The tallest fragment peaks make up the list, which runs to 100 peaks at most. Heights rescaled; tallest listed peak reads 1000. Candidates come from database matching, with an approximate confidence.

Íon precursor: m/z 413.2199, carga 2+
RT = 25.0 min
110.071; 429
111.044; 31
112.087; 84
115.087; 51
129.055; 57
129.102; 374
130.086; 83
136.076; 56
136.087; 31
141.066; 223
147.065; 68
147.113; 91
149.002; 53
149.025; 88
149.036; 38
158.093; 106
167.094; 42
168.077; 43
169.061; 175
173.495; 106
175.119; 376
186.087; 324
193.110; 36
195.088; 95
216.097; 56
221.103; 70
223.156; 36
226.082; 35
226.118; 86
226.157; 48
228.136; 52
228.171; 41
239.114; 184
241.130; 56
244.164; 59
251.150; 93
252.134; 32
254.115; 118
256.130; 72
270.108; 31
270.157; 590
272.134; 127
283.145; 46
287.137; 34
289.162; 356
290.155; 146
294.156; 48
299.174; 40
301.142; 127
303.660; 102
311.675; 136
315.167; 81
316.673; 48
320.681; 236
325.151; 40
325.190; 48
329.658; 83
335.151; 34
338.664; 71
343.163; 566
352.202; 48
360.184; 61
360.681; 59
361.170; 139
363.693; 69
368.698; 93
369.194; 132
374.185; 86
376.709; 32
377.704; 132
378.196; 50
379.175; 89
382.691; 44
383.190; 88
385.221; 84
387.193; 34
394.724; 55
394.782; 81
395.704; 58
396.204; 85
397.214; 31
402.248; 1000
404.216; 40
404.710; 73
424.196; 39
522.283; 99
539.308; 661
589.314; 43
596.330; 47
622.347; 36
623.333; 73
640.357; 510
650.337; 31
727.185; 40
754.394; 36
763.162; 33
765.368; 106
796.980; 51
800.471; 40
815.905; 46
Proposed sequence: ANTHLNR (confidence 0.99)
Modified residues: none; Calculated monoisotopic mass: 824.4253 Da; Error: -0.1 ppm; Bonds covered: 6 of 6; Source protein: Kinesin-like protein KIF23 (KIF23, Q02241); Location: 290-296; Neutral mass: 824.425 Da; Specificity: one end was not made by the enzyme; Residues whose order the peaks leave open: none
Peak labels: 110.071 (imm. H); 112.087 (imm. R-NH3); 158.093 (a2); 168.077 (b2-H2O); 169.061 (b2-NH3); 175.119 (y1); 186.087 (b2); 216.097 (internal NT); 221.103 (internal TH-H2O); 223.156 (internal HL-CO); 228.136 (internal LN); 239.114 (internal TH); 251.150 (internal HL); 270.108 (b3-NH3); 270.157 (y4++); 272.134 (y2-NH3); 287.137 (b3); 289.162 (y2); 311.675 (y5-H2O++); 320.681 (y5++); 352.202 (internal THL); 368.698 (y6-H2O++); 369.194 (y6-NH3++); 377.704 (y6++); 385.221 (y3-NH3); 402.248 (y3); 404.216 (parent-H2O++); 404.710 (parent-NH3++); 424.196 (b4); 522.283 (y4-NH3); 539.308 (y4); 622.347 (y5-H2O); 623.333 (y5-NH3); 640.357 (y5); 754.394 (y6)

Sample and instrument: Sampled organism(s): Homo sapiens. Sample conditions: material: immortalized podocytes, streptavidin pulldown; treatment: BioID bait Rac1; genotype: nucleotide-free mutant. The proteins underwent trypsin digestion. Data acquired on Orbitrap Fusion.